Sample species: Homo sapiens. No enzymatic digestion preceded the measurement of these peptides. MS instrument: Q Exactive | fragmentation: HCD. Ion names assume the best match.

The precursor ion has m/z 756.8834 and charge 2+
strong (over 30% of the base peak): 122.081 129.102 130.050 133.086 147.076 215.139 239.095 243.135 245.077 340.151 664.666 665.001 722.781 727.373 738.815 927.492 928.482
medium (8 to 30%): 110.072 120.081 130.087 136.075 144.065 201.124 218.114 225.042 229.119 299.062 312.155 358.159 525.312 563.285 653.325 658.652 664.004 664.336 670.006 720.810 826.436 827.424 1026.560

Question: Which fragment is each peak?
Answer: 525.312: y(4) | 727.373: y(6) | 826.436: y(7) | 927.492: y(8) | 1026.560: y(9) | 245.077: b(2) | 358.159: b(3) | 129.102: y(1)-H2O | 130.087: y(1)-NH3 | 340.151: b(3)-H2O | 110.072: immonium H

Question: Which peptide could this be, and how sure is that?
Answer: EDLEVTVSDHIQK, 0.99

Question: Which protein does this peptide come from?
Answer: Coatomer subunit gamma-2 (COPG2, Q9UBF2), residues 751 to 763.